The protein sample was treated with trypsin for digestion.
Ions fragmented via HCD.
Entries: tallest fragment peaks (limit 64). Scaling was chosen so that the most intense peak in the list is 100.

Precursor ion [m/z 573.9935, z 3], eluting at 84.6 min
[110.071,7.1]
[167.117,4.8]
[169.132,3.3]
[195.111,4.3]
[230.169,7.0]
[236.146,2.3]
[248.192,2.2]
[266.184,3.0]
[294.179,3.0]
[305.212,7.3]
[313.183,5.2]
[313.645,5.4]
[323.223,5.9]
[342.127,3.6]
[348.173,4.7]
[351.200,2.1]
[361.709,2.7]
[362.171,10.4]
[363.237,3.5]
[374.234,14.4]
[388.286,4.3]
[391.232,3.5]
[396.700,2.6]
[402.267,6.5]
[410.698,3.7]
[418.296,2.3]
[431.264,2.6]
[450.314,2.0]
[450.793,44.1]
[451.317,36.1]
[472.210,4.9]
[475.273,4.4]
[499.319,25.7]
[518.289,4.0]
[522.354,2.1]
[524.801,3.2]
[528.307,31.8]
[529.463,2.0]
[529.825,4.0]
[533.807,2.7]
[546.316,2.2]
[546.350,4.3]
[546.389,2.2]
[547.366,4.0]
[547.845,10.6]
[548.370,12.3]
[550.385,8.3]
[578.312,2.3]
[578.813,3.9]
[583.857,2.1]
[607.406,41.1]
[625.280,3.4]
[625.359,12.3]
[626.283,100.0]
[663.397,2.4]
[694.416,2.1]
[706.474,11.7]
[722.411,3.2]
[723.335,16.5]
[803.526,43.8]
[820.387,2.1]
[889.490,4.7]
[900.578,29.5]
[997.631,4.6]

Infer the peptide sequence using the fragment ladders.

Neutral precursor mass: 1718.959 Da, from m/z 573.9935 at charge 3+.

y-ion ladder, read starting at the C-terminus, from H2O plus a proton (19.018):
y1 451.317: +432.299 = K(+304.21)
y2 550.385: +99.068 = V
y3 607.406: +57.021 = G
y4 706.474: +99.068 = V
y5 803.526: +97.052 = P
y6 900.578: +97.052 = P
y7 997.631: +97.053 = P
MH+ minus the last y ion: 722.33 = unidentified residues

Take a proton (1.007) as the start and read the b series from the N-terminus:
b1 472.210: +471.203 = S(+79.97) with the terminal +304.21
b3 626.283: +154.073 = a gap that could be G + P
b4 723.335: +97.052 = P
b5 820.387: +97.052 = P

That gives (tmtpro)-S(ph){154.073}PPPPVGVK(tmtpro); these steps do not settle the rest.

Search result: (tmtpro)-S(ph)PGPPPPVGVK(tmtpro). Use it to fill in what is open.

154.073 Da is PG, whose residues add up to 154.074.
Calculated mass 1718.962 Da; observed 1718.959 Da.

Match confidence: 99%
Peak assignments: internal-PP-CO 167.117, internal-PP 195.111, internal-PPV 294.179, cleaved tag 305.212, internal-PPVG 351.200, internal-PPPV 391.232, y5++ 402.267, y6++ 450.793, y1 451.317, b1 472.210, y7++ 499.319, b3-H3PO4 528.307, y8++ 547.845, y2 550.385, y3 607.406, b4-H3PO4 625.359, b3 626.283, y4 706.474, b5-H3PO4 722.411, b4 723.335, y5 803.526, b5 820.387, y6 900.578, y7 997.631